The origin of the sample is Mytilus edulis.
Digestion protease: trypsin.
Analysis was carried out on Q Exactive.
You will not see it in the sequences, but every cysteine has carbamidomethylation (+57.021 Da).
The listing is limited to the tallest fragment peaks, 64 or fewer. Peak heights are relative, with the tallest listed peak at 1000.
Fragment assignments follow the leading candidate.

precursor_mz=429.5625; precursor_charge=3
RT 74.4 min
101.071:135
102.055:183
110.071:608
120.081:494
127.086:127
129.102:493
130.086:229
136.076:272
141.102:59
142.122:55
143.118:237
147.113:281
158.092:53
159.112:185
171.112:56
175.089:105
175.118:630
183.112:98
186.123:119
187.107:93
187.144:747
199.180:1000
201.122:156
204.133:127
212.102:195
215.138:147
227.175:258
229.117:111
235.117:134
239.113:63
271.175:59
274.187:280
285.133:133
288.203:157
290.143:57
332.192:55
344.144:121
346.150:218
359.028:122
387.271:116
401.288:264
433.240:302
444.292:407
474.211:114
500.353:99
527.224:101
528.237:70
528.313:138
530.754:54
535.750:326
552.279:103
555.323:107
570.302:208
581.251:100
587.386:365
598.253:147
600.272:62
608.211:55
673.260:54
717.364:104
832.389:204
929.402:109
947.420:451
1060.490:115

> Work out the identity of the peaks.
147.113,y1 +K
332.192,y3 +GQ
433.240,y4 +T
717.364,y6 +FH
832.389,y7 +D
947.420,y8 +D
474.211,y8 2+
1060.490,y9 +L
530.754,y9 2+
227.175,b2 +IL
570.302,b5 +LDD
129.102,y1-H2O
130.086,y1-NH3
552.279,y5-H2O
929.402,y8-H2O
199.180,a2
344.144,int. LDD
101.071,imm(Q)
110.071,imm(H)
120.081,imm(F)

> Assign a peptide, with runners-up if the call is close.
ILLDDFHTGQK
Confidence: high
Lower-ranked matches: ILLDDFHTQGK, very low
Two adjacent residues could be the other way round.

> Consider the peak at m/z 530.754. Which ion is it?
Peak at m/z 530.754, assigned y9 2+: the last 9 residues (LDDFHTGQK), charge 2+.

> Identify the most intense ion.
The ion a2 accounts for m/z 199.180: the first 2 residues (IL), charge 1+, minus CO.

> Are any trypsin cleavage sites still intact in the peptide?
Missed sites: 0.

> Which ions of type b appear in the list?
b2 and b5.